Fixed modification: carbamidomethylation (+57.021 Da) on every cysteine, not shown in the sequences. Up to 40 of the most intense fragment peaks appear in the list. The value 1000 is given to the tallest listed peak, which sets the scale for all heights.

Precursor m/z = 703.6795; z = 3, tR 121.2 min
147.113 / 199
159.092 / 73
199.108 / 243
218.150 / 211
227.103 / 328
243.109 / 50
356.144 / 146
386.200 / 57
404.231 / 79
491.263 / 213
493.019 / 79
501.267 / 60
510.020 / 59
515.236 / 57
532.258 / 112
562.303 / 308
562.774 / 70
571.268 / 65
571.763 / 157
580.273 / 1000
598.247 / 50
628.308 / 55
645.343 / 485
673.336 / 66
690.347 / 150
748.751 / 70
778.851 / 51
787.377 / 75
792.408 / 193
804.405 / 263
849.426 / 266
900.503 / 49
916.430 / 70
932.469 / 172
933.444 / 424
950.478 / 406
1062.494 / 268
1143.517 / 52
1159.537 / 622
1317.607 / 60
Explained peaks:
- y1 +K, 147.11
- y2 +A, 218.15
- y3 +W, 404.23
- y4 +S, 491.26
- y5 +A, 562.30
- y7 +NQ, 804.41
- y8 +E, 933.44
- y9 +E, 1062.49
- y10 +P, 1159.54
- y10²⁺, 580.27
- y12 +GT, 1317.61
- b5, 532.26
- b6 +I, 645.34
- b7 +F, 792.41
- b8 +G, 849.43
- b9 +T, 950.48
- y6-NH3, 673.34
- y7-NH3, 787.38
- y8-NH3, 916.43
- y10-H2O²⁺, 571.27
- y10-NH3²⁺, 571.76
- b5-NH3, 515.24
- b6-NH3, 628.31
- b9-H2O, 932.47
- internal TP, 199.11
- internal PE, 227.10
- internal NQ, 243.11
- internal PEE, 356.14
- internal PEENQ, 598.25
- Imm-W, 159.09
Possible peptides:
#1 KMASNIFGTPEENQASWAK [0.99]
Mods: none
Molecular formula: C92H141N25O30S
Monoisotopic mass: 2107.9997 Da
Error: +8.0 ppm
Protein match: Jupiter microtubule associated homolog 1 (JPT1, Q9UK76)
Location: 46-64
Measured neutral mass: 2108.017 Da
Residues the ladder does not order: K1-N5, N13-Q14

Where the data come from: Biological source: Homo sapiens. Recorded for this sample: material: glioblastoma cell line cells. MS2 fragmentation method: HCD.